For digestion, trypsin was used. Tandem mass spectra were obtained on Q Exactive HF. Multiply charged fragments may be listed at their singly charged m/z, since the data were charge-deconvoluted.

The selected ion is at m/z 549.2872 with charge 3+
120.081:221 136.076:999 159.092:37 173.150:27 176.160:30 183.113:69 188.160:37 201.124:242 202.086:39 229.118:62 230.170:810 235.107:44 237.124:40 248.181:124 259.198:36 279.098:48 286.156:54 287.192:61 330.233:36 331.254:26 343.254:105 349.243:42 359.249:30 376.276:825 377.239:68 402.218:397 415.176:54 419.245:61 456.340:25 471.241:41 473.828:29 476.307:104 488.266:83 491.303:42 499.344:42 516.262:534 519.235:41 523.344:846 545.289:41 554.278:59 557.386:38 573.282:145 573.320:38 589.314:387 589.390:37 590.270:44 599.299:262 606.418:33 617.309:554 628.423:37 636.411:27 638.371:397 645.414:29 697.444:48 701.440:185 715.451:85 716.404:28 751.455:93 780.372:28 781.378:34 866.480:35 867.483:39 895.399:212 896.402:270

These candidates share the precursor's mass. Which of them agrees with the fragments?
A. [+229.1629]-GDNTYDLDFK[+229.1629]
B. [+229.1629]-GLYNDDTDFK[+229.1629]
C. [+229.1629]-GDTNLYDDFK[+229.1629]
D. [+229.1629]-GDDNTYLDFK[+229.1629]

A, sequence [+229.1629]-GDNTYDLDFK[+229.1629].

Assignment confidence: 99%
Interpreted peaks:
Imm-Y: 136.076
y2: 523.344
y1: 376.276
whole tag: 230.170
b4: 617.309
b3: 516.262
y3: 638.371
b2: 402.218
a4: 589.314
b4-H2O: 599.299
internal DL-CO: 201.124
Imm-F: 120.081
b6: 895.399
y4: 751.455
a3: 488.266
internal DL: 229.118
b1: 287.192
internal YD: 279.098
a1: 259.198
y5: 866.480
y1-NH3: 359.249
b5: 780.372